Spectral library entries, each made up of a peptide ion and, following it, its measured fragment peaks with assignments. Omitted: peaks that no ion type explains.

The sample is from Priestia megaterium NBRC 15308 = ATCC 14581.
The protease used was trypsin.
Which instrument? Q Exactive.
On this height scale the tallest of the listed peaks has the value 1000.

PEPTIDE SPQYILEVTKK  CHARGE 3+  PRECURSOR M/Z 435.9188
  {101.071, 205} (immonium Q)
  {102.055, 177} (immonium E)
  {129.102, 1000} (y1-H2O)
  {130.086, 135} (y1-NH3)
  {136.076, 246} (immonium Y)
  {147.113, 191} (y1)
  {157.097, 186} (a2)
  {185.092, 107} (b2)
  {275.208, 119} (y2)
  {295.139, 76} (b3-H2O)
  {313.151, 78} (b3)
  {376.255, 222} (y3)
  {448.218, 80} (a4)
  {475.324, 171} (y4)
  {476.214, 176} (b4)
  {586.354, 91} (y5-H2O)
  {604.367, 142} (y5)
  {717.451, 90} (y6)
Estimated probability: 0.99

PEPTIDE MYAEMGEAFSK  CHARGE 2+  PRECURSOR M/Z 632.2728
  {104.053, 393} (immonium M)
  {120.081, 148} (immonium F)
  {129.102, 154} (y1-H2O)
  {130.086, 46} (y1-NH3)
  {136.076, 359} (immonium Y)
  {147.113, 79} (y1)
  {173.092, 26} (int AE-CO)
  {187.071, 46} (int GE)
  {201.087, 115} (int AE)
  {207.113, 68} (int YA-CO)
  {216.133, 31} (y2-H2O)
  {219.112, 49} (int AF)
  {234.145, 106} (y2)
  {235.107, 57} (int YA)
  {258.108, 101} (int GEA)
  {267.116, 1000} (a2)
  {295.111, 132} (b2)
  {366.148, 111} (b3)
  {381.212, 77} (y3)
  {452.252, 57} (y4)
  {638.313, 63} (y6)
  {769.346, 36} (y7)
Estimated probability: 0.99

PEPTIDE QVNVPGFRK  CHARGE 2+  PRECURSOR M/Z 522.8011
  {84.045, 728} (immonium Q-NH3)
  {84.081, 394} (immonium K-NH3)
  {87.056, 209} (immonium N)
  {101.071, 989} (a1)
  {129.102, 643} (y1-H2O)
  {130.086, 167} (y1-NH3)
  {147.113, 204} (y1)
  {200.139, 550} (a2)
  {210.124, 276} (b2-H2O)
  {211.107, 420} (b2-NH3)
  {228.134, 213} (b2)
  {324.166, 393} (b3-H2O)
  {325.150, 684} (b3-NH3)
  {342.177, 128} (b3)
  {604.356, 1000} (y5)
  {817.469, 128} (y7)
Estimated probability: 0.99

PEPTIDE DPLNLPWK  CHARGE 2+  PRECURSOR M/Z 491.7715
  {70.066, 835} (immonium P)
  {84.081, 344} (immonium K-NH3)
  {86.097, 1000} (immonium L/I)
  {88.040, 61} (a1)
  {129.102, 211} (y1-H2O)
  {130.086, 209} (y1-NH3)
  {147.113, 189} (y1)
  {159.091, 77} (immonium W)
  {183.149, 133} (int PL-CO)
  {185.092, 465} (a2)
  {211.144, 47} (int PL)
  {213.087, 147} (b2)
  {228.134, 53} (int LN)
  {256.144, 121} (int PW-CO)
  {284.139, 222} (int PW)
  {308.160, 76} (b3-H2O)
  {325.187, 76} (int PLN)
  {326.171, 55} (b3)
  {333.191, 74} (y2)
  {430.243, 366} (y3)
  {543.326, 44} (y4)
  {657.366, 49} (y5)
Estimated probability: 0.99

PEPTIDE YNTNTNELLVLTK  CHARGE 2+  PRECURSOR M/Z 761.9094
  {129.102, 214} (y1-H2O)
  {130.086, 148} (y1-NH3)
  {136.076, 1000} (immonium Y)
  {147.113, 273} (y1)
  {185.165, 135} (int LV-CO)
  {198.087, 50} (int NT-H2O)
  {213.160, 109} (int LV)
  {215.139, 47} (int LT)
  {216.098, 158} (int NT)
  {226.082, 27} (int NE-H2O)
  {227.175, 36} (int LL)
  {230.150, 101} (y2-H2O)
  {244.092, 37} (int NE)
  {248.160, 354} (y2)
  {261.087, 183} (b2-NH3)
  {278.113, 335} (b2)
  {326.242, 48} (int LLV)
  {343.235, 42} (y3-H2O)
  {357.176, 61} (int NEL)
  {361.152, 40} (b3-H2O)
  {361.244, 365} (y3)
  {362.135, 47} (b3-NH3)
  {379.161, 33} (b3)
  {460.312, 214} (y4)
  {470.261, 30} (int NELL)
  {573.397, 189} (y5)
  {686.481, 123} (y6)
  {815.530, 47} (y7)
  {929.564, 71} (y8)
  {1245.699, 29} (y11)
Estimated probability: 0.99